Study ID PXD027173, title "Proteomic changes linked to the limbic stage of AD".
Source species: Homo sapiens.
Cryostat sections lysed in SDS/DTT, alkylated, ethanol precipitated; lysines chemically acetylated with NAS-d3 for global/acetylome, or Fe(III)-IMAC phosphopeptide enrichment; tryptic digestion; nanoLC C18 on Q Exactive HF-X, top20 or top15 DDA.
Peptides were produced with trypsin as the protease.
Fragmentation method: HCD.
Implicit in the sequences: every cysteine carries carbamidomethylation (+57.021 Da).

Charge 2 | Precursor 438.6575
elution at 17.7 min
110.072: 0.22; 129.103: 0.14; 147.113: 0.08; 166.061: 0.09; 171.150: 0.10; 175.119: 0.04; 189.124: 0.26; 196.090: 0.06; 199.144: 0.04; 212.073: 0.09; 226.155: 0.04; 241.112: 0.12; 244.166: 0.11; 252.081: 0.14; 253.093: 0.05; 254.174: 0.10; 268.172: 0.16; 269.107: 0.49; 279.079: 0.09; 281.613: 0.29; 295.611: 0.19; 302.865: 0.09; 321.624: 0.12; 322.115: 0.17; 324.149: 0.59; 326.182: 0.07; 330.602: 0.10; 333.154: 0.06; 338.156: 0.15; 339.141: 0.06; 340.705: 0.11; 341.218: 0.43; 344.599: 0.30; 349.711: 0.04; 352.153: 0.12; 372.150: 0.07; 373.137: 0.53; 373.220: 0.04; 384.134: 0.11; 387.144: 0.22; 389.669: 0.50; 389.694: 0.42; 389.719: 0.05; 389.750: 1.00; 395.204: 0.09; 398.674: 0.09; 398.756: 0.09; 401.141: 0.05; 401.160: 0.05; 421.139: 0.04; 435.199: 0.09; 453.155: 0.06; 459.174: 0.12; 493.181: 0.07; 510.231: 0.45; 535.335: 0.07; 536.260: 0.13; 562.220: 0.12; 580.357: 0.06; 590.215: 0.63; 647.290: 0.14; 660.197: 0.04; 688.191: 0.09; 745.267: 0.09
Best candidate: MHDS[Phospho]HLG
How sure: 99%
Calculated monoisotopic mass: 875.2997 Da
Share of listed intensity explained: 49%
Bonds covered: 6 of 6
Protein: Excitatory amino acid transporter 2 (SLC1A2, P43004)
Protein positions: 18-24
Organism: Homo sapiens
Neutral mass: 875.300 Da
Cleavage: one end was not made by the enzyme
Order taken from the database: none
Labelled peaks:
110.072: immonium H
189.124: y2
241.112: a2
253.093: int HD
269.107: b2
295.611: b5-H3PO4^2+
324.149: y6-H3PO4^2+
326.182: y3
344.599: b5^2+
352.153: b6-H3PO4^2+
373.137: y6^2+
384.134: b3
389.669: parent-H3PO4^2+
395.204: y4-H3PO4
401.141: b6^2+
453.155: b4-H3PO4
493.181: y4
510.231: y5-H3PO4
590.215: b5-H3PO4
647.290: y6-H3PO4
660.197: a5
688.191: b5
745.267: y6